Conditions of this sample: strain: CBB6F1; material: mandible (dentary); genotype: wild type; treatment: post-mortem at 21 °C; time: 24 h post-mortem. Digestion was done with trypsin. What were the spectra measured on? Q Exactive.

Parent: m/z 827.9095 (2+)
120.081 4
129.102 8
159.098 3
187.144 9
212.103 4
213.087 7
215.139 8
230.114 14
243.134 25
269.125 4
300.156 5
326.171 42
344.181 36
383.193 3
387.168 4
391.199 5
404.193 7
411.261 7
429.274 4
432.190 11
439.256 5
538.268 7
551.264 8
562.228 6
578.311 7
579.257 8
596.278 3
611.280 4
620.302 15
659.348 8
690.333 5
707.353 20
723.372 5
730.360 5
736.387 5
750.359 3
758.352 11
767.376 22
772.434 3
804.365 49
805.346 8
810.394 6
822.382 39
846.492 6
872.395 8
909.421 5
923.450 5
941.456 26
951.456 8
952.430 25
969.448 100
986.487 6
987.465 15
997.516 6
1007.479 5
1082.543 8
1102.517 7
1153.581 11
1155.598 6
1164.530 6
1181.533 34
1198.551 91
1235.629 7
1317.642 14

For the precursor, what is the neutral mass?
Taking the proton mass 1.00728 off the m/z and then multiplying by 2 gives 1653.804 Da.

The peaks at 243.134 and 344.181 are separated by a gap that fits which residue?
The distance between the peaks is 101.047, which fits the residue mass of threonine (T), 101.048.

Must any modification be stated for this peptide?
The answer is no.

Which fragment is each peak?
230.114 [y2 +PN], 620.302 [y5 +KDF], 767.376 [y6 +F], 987.465 [y8 +GY], 1198.551 [y10 +PN], 243.134 [b2 +IE], 344.181 [b3 +T], 212.103 [y2-H2O], 213.087 [y2-NH3], 969.448 [y8-H2O], 1181.533 [y10-NH3], 326.171 [b3-H2O], 439.256 [b4-H2O], 215.139 [a2], 269.125 [PNG internal], 391.199 [FKD internal], 432.190 [PNGY internal], 538.268 [FKDF internal], 579.257 [PNGYF internal], 707.353 [PNGYFK internal], 120.081 [immonium F]

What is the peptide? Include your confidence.
  IETIPNGYFKDFPN (confidence 0.99)